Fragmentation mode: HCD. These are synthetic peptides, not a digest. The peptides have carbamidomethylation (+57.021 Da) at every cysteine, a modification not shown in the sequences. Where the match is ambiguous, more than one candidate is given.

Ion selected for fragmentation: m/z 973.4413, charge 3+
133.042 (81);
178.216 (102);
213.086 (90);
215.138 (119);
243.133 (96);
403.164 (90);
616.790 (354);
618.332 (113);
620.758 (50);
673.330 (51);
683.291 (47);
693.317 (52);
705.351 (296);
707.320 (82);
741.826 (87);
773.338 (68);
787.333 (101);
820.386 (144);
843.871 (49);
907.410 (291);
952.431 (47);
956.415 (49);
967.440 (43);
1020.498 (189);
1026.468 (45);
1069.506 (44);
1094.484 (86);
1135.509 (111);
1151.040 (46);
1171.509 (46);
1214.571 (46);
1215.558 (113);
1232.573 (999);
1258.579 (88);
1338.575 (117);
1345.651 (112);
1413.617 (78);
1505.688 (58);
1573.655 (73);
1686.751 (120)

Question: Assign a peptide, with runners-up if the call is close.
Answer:
- LECSGAISAHCNLCLPDLSDSPASTSR (0.99)

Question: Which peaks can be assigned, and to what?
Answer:
y6 618.332
y7 705.351
y8 820.386
y9 907.410
y10 1020.498
y11 1135.509
y12 1232.573
y12^2 616.790
y13 1345.651
y13^2 673.330
y14 1505.688
y20^2 1094.484
y21^2 1151.040
y24^2 1258.579
y25^2 1338.575
b2 243.133
b3 403.164
b10 1026.468
b13 1413.617
b13^2 707.320
b14 1573.655
b14^2 787.333
b15 1686.751
b15^2 843.871
y12-H2O 1214.571
y12-NH3 1215.558
a2 215.138
precursor-H2O^3 967.440
internal PD 213.086
imm C(cam) 133.042

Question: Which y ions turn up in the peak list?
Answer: y6, y7, y8, y9, y10, y11, y12, y13, y14, y20, y21, y24 and y25.